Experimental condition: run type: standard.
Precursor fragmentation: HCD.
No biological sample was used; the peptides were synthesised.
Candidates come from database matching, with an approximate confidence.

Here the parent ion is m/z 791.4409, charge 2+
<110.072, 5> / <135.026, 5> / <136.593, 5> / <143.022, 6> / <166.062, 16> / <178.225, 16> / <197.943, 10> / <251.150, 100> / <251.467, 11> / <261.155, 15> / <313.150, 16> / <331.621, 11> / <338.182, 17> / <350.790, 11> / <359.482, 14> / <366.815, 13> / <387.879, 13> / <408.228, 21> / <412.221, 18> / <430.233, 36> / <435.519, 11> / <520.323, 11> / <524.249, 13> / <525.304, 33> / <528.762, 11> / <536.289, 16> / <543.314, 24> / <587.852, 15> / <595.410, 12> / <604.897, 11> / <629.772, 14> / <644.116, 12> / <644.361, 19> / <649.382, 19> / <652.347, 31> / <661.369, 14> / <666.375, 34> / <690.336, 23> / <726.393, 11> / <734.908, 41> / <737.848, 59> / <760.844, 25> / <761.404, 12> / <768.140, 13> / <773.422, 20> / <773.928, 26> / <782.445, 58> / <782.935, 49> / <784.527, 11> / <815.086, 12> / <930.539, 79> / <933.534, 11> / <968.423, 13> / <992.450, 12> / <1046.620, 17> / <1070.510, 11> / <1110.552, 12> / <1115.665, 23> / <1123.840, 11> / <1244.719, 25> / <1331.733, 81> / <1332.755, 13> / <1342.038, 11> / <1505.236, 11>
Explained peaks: 261.16 y2 | 408.23 y3 | 536.29 y4 | 649.38 y5 | 930.54 y8 | 1115.67 y10 | 1244.72 y11 | 1331.73 y12 | 666.38 y12²⁺ | 734.91 y13²⁺ | 251.15 b2 | 338.18 b3 | 524.25 b5 | 652.35 b6 | 933.53 b9 | 1046.62 b10 | 661.37 b12²⁺ | 726.39 y13-NH3²⁺ | 782.45 parent-H2O²⁺ | 782.94 parent-NH3²⁺ | 412.22 int(EGKP) | 110.07 immonium H
Sequence: LHSEGKPLAIQFNK, very strong, 99%
Elemental formula: C72H116N20O20; Error: -0.1 ppm; Explained intensity: 52%; Neutral mass: 1580.867 Da